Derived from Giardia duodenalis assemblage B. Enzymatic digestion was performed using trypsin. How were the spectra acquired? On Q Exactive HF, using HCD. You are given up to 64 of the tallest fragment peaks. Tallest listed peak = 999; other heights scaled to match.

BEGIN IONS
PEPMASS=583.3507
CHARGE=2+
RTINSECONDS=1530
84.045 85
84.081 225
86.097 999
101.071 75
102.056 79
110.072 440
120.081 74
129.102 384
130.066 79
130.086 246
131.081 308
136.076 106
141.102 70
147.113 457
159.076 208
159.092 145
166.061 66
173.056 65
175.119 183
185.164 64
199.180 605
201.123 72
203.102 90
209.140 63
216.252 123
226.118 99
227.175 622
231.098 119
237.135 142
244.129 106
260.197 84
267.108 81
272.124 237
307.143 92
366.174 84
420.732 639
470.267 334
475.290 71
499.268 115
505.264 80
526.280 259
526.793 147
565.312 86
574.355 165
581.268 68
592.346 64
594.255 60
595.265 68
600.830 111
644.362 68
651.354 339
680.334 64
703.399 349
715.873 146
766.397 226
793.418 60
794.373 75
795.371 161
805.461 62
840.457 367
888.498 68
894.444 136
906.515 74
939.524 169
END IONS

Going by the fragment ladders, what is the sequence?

The 2+ precursor ion, m/z 583.3507, has neutral mass 1164.687 Da.

y ions read from the C-terminal end; the starting point is water plus a proton (19.018):
y1 147.113: +128.095 = K
y2 260.197: +113.084 = L/I
y4 475.290: +215.093 = perhaps N + T, or Q + S (order unknown)
y5 574.355: +99.065 = V
y6 703.399: +129.044 = E
y7 840.457: +137.058 = H
y8 939.524: +99.067 = V
The last y ion falls 226.17 short of MH+, which corresponds to a gap consistent with L/I + L/I

b ions in order from the N-terminus, measured from a proton (1.007):
b2 227.175: +226.168 = a gap consistent with L/I + L/I
b? 592.346: +365.171 = a gap of unknown composition
b? 805.461: +213.115 = perhaps G + R, or N + V (order unknown)
The gap from the last b ion to the whole peptide (MH+, less water) is 342.22, which corresponds to a gap of unknown composition

The complement of y 475.290 lies 114.05 from b 805.461: N
The complement of y 260.197 lies 101.04 from b 805.461: T

Reading, N- to C-terminus: (226.168 Da)VHEVNTLK (unresolved stretches are given as masses). Leu and Ile weigh the same, so both are written L.

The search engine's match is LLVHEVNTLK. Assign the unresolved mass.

226.168: LL, 226.168 by calculation
The whole peptide comes to 1164.687 Da, against 1164.687 measured.

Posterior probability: 99%
Peak identities: 84.045 is imm(E-H2O); 84.081 is imm(K-NH3); 86.097 is imm(L/I); 102.056 is imm(E); 110.072 is imm(H); 129.102 is y1-H2O; 130.086 is y1-NH3; 147.113 is y1; 199.180 is a2; 209.140 is int(VH-CO); 227.175 is b2; 237.135 is int(VH); 260.197 is y2; 267.108 is int(HE); 366.174 is int(VHE); 420.732 is y7++; 470.267 is y8++; 475.290 is y4; 574.355 is y5; 592.346 is b5; 703.399 is y6; 805.461 is b7; 840.457 is y7; 888.498 is b8-H2O; 939.524 is y8